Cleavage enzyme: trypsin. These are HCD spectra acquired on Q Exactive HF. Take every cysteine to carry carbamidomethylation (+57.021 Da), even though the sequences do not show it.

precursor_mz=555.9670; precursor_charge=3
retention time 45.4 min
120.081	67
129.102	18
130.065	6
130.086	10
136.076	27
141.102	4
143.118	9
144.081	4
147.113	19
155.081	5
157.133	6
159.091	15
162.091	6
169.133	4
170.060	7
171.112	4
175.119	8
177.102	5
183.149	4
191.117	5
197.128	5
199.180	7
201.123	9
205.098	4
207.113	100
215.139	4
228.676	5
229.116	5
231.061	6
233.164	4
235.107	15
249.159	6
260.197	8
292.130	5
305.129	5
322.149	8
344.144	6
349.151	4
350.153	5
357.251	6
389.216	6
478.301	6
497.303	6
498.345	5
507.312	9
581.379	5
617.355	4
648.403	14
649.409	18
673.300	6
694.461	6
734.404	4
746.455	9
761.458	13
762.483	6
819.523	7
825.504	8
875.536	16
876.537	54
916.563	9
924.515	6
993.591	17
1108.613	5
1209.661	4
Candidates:
* IN[+0.9840]DLTDPAMLAHLLK (prob. 98%)
Modifications: deamidation on N2
Elemental formula: C74H124N18O23S
Precursor mass error: -0.9 ppm
Backbone bonds with an ion: 10 of 14
Assigned peaks:
120.081	67 unknown
129.102	18 y1-H2O
130.065	6 unknown
130.086	10 y1-NH3
136.076	27 unknown
141.102	4 unknown
143.118	9 unknown
144.081	4 unknown
147.113	19 y1
155.081	5 unknown
157.133	6 unknown
159.091	15 unknown
162.091	6 unknown
169.133	4 unknown
170.060	7 unknown
171.112	4 unknown
175.119	8 unknown
177.102	5 unknown
183.149	4 unknown
191.117	5 unknown
197.128	5 unknown
199.180	7 unknown
201.123	9 a2
205.098	4 unknown
207.113	100 unknown
215.139	4 unknown
228.676	5 unknown
229.116	5 b2
231.061	6 unknown
233.164	4 unknown
235.107	15 unknown
249.159	6 unknown
260.197	8 y2
292.130	5 unknown
305.129	5 unknown
322.149	8 unknown
344.144	6 b3
349.151	4 unknown
350.153	5 unknown
357.251	6 unknown
389.216	6 unknown
478.301	6 unknown
497.303	6 y9(2+)
498.345	5 unknown
507.312	9 unknown
581.379	5 y5
617.355	4 unknown
648.403	14 unknown
649.409	18 unknown
673.300	6 b6
694.461	6 y6
734.404	4 unknown
746.455	9 unknown
761.458	13 unknown
762.483	6 unknown
819.523	7 unknown
825.504	8 y7
875.536	16 unknown
876.537	54 unknown
916.563	9 unknown
924.515	6 unknown
993.591	17 y9
1108.613	5 y10
1209.661	4 y11